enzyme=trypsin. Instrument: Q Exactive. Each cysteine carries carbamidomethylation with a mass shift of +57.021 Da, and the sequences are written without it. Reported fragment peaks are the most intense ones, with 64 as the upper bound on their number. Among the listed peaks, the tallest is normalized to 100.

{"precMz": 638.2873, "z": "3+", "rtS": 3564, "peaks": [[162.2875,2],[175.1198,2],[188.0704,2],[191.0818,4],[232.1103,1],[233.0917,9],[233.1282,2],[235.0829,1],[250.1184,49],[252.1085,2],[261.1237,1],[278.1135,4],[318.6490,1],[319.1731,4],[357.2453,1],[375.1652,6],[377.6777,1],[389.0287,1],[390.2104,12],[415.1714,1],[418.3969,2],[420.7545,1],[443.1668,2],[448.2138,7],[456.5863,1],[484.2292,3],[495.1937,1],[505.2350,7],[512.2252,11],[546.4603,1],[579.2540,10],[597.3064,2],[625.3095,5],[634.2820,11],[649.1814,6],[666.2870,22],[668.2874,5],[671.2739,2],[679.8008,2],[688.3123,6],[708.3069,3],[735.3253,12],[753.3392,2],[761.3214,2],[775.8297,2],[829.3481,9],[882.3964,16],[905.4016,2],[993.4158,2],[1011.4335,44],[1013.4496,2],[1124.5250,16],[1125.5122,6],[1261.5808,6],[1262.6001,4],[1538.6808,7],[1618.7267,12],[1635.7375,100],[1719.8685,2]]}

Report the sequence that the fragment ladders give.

The precursor's neutral mass is 1911.840 Da, given m/z 638.2873 and charge 3+.

The y-ion series, read from the C-terminus, with a start of 19.018 (water plus a proton):
y1 175.1198: +156.1020 = R
y3 390.2104: +215.0906 = a gap that could be N + T, or Q + S
y4 505.2350: +115.0246 = D
y5 634.2820: +129.0470 = E
y6 735.3253: +101.0433 = T
y7 882.3964: +147.0711 = F
y8 1011.4335: +129.0371 = E
y9 1124.5250: +113.0915 = L/I
y10 1261.5808: +137.0558 = H
y12 1538.6808: +277.1000 = a gap that could be N + Y
y13 1635.7375: +97.0567 = P
What is left from the last y ion to MH+: 277.11 = a gap that could be N + Y

The b ions, taken from the N-terminus, build up from a proton (1.007):
b2 278.1135: +277.1062 = a gap that could be N + Y
b3 375.1652: +97.0517 = P

Sequence with mass gaps: {277.1062}P{277.1000}HLEFTED{215.0906}R. L = Leu or Ile.

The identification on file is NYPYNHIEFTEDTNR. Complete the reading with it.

NY weighs 277.106, for the gap of 277.1062.
YN weighs 277.106, for the gap of 277.1000.
TN weighs 215.091, for the gap of 215.0906.
Its calculated mass is 1911.839 Da, and the precursor gives 1911.840.

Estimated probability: 0.99
Peaks accounted for:
175.1198 y1
233.1282 internal YP-CO
250.1184 a2
252.1085 internal NH
261.1237 internal YP
278.1135 b2
375.1652 b3
390.2104 y3
415.1714 internal YNH
505.2350 y4
512.2252 internal PYNH
625.3095 internal PYNHI
634.2820 y5
679.8008 y11-NH3(2+)
688.3123 y11(2+)
735.3253 y6
761.3214 y12-NH3(2+)
882.3964 y7
993.4158 y8-H2O
1011.4335 y8
1013.4496 b8-H2O
1124.5250 y9
1261.5808 y10
1538.6808 y12
1618.7267 y13-NH3
1635.7375 y13